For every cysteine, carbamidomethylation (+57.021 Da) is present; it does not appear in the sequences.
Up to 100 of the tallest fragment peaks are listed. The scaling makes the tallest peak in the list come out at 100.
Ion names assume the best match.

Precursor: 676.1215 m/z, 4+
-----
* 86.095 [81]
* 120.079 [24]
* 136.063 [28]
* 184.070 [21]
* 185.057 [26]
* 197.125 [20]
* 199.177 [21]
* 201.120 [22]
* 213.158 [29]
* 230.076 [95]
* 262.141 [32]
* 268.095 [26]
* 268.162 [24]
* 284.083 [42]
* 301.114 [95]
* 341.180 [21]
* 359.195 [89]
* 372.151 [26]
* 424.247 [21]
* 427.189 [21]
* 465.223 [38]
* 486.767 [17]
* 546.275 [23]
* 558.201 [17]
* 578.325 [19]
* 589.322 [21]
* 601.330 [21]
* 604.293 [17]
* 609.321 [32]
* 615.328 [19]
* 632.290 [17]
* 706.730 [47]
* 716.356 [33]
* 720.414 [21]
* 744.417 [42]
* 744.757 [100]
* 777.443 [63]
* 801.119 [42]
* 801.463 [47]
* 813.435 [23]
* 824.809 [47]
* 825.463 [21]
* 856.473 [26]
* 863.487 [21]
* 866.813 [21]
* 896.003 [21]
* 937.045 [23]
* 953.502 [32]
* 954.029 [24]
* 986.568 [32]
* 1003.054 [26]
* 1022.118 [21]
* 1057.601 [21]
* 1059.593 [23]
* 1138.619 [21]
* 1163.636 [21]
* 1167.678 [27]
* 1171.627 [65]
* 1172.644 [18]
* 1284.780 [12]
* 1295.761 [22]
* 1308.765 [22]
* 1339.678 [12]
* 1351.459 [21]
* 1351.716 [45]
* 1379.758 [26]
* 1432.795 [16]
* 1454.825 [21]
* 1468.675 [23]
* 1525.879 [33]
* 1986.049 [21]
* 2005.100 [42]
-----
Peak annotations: 744.757 y20^3+i, 230.076 b2, 301.114 b3, 359.195 y3, 86.095 Imm-L/I, 1171.627 y10, 777.443 y21^3, 706.730 y19^3, 824.809 y23^3, 744.417 y20^3, 284.083 b3-17, 801.119 y22^3, 2005.100 y18, 716.356 y6, 1525.879 y14, 262.141 y2, 953.502 y17^2, 372.151 b4, 1003.054 y18^2, 1059.593 y19^2, 1454.825 y13, 601.330 y5, 341.180 y3-18, 896.003 y16^2, 1163.636 b22-17^2, 615.328 b12-18^2
Match: NDAAVLLVDHQAGLLSLVRDIEPDK [99%]
Mods: none; Formula: C118H197N33O39; Matched intensity: 52%; Bond coverage: 15 of 24; Species: Escherichia coli; Measured neutral mass: 2700.457 Da

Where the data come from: The sample derives from Escherichia coli. Conditions of this sample: extract: phosphopeptide enrichment. Proteins were digested with trypsin. Spectra from TripleTOF 5600.